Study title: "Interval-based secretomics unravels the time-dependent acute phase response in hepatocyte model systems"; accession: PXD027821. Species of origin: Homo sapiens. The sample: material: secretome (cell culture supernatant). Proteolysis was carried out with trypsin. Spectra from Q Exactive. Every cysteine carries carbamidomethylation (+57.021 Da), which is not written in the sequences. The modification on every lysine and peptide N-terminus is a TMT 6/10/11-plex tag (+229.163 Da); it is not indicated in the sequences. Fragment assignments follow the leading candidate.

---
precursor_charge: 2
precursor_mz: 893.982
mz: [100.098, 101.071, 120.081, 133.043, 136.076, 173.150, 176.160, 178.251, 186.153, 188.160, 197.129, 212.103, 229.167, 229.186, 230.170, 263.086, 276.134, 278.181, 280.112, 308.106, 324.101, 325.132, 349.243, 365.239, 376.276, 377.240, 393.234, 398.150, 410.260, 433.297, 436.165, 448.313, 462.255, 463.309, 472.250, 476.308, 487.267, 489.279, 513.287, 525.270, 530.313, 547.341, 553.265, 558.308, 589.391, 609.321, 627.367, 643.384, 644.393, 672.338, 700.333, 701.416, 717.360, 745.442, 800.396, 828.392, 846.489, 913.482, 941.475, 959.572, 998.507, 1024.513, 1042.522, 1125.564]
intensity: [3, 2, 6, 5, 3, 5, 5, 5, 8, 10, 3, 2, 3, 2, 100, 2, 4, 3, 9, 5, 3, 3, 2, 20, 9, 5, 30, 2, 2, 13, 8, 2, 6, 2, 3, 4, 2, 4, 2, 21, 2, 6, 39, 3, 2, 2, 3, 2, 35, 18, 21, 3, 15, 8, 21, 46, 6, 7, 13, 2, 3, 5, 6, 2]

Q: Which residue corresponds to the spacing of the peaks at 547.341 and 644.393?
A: The interval measures 97.052 and matches proline (P), residue mass 97.053.

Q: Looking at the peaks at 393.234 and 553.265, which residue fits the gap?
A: The gap equals 160.031 and corresponds to cysteine (C) with carbamidomethylation, which has a residue mass of 160.031.

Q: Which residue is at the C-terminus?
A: Lysine, written K.

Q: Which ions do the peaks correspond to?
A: 376.276 y1 +K | 433.297 y2 +G | 547.341 y3 +N | 644.393 y4 +P | 745.442 y5 +T | 846.489 y6 +T | 959.572 y7 +I | 393.234 b1 +Y | 553.265 b2 +C | 700.333 b3 +F | 828.392 b4 +Q | 941.475 b5 +I | 1042.522 b6 +T | 530.313 y3-NH3 | 627.367 y4-NH3 | 1024.513 b6-H2O | 1125.564 b7-H2O | 365.239 a1 | 525.270 a2 | 672.338 a3 | 800.396 a4 | 913.482 a5 | 212.103 internal PN | 276.134 internal FQ | 280.112 internal CF-CO | 308.106 internal CF | 436.165 internal CFQ | 101.071 imm. Q | 120.081 imm. F | 133.043 imm. C(cam) | 136.076 imm. Y | 230.170 intact tag

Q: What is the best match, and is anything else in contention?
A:
1) YCFQITTPNGK [secure]

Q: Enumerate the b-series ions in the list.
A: b1, b2, b3, b4, b5 and b6.